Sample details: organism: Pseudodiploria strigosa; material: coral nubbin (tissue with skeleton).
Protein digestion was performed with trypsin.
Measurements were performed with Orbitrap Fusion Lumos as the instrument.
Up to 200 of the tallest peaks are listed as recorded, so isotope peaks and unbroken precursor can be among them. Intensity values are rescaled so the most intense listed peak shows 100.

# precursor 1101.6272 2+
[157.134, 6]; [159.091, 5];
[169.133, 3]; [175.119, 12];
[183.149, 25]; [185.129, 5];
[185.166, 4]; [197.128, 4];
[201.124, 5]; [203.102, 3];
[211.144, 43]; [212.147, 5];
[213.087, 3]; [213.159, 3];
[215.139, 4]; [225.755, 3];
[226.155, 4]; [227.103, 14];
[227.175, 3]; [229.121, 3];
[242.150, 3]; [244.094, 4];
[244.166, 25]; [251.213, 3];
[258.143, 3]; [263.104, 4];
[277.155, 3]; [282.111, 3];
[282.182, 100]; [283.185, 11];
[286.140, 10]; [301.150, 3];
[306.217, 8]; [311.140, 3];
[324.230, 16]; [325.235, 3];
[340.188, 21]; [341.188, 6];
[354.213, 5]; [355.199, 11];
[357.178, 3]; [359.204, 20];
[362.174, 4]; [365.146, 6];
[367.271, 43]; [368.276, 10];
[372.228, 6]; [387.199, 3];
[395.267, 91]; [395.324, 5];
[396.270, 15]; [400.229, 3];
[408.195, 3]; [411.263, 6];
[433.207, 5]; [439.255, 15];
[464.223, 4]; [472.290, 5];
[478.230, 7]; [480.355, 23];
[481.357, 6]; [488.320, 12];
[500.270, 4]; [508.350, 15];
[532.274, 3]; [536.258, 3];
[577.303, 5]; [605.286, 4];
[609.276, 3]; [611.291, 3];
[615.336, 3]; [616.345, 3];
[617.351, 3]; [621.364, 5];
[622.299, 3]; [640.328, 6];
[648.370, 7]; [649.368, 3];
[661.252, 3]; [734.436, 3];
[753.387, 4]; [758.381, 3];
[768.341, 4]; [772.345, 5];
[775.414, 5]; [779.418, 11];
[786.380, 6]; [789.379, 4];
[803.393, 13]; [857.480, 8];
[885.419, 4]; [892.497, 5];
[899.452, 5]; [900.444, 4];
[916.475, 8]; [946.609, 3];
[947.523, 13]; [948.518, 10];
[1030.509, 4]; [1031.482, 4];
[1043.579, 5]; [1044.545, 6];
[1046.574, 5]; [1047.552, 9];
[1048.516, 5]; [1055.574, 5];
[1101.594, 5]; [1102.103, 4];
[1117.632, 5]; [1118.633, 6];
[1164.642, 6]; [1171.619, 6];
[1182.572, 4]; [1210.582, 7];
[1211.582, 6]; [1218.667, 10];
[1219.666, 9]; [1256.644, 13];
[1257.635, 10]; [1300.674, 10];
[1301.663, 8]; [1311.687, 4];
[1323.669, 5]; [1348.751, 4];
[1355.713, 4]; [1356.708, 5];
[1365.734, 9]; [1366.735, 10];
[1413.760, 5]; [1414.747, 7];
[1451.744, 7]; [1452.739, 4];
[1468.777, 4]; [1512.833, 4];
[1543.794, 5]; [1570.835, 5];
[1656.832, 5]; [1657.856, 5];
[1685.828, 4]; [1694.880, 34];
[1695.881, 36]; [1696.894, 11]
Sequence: LPLALPELVSNYMLYLQPK - fairly high
Modifications: none
Chemical formula: C105H168N22O27S
Mass error: +10.4 ppm
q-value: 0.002
Order not fixed by the main ion series: L1-P2, P6-E7, S10-N11, M13-L14, Y15-L16, P18-K19
Marked peaks: 282.182: PLA internal, 395.267: b4, 211.144: b2, 367.271: a4, 1695.881: y14 M+1, 1694.880: y14, 183.149: a2, 244.166: y2, 480.355: a5, 340.188: LPE internal, 324.230: b3, 439.255: PELV internal, 396.270: b4 M+1, 508.350: b5, 1256.644: y10, 1696.894: y14 M+2, 283.185: PLA internal M+1, 355.199: y3-NH3, 368.276: a4 M+1, 306.217: b3-H2O, 1451.744: y12-NH3, 648.370: y5, 341.188: LPE internal M+1, 365.146: SNY internal, 640.328: PELVSN internal, 481.357: a5 M+1, 372.228: y3, 1356.708: y11 M+1, 212.147: b2 M+1, 354.213: y3-H2O, 621.364: PLALPE internal, 892.497: y7, 1055.574: y8, 226.155: y2-H2O, 1468.777: y12, 1452.739: y12-NH3 M+1, 1355.713: y11, 408.195: YML internal, 946.609: b9, 734.436: b7, 649.368: y5 M+1, 301.150: VSN internal, 325.235: b3 M+1